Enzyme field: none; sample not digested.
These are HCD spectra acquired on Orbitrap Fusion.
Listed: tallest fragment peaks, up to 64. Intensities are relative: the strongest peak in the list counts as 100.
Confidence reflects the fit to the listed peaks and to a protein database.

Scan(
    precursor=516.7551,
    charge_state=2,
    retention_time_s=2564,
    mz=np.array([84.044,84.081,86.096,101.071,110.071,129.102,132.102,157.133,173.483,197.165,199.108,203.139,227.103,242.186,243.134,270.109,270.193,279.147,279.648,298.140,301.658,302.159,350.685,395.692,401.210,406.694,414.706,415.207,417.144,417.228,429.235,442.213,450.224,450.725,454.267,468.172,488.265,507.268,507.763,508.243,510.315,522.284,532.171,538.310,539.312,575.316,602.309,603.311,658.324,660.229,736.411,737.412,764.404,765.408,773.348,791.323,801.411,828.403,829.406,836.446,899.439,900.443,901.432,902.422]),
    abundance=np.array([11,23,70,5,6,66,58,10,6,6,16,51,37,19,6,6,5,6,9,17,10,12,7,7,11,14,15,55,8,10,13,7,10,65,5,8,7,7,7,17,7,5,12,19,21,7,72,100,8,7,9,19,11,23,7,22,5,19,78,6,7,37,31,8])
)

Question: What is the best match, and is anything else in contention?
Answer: KLPDGM(+15.99)DQL
P(correct): 99%
Close rivals: none

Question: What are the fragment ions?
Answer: L/I immonium = 86.096; y1 = 132.102; K-NH3 immonium = 84.081; y7 = 791.323; b2 = 242.186; prec-NH3++ = 508.243; Q-NH3 immonium = 84.044; b6 = 658.324; b7 = 773.348; y2-NH3 = 243.134; Q immonium = 101.071; b4 = 454.267
Probable co-eluting peptide: RLM(+15.99)ANPEAL [z=2] - y2 = 203.139; b2 = 270.193; b3 = 417.228; y4 = 429.235; b4 = 488.265; b5 = 602.309; b7 = 828.403; b8 = 899.439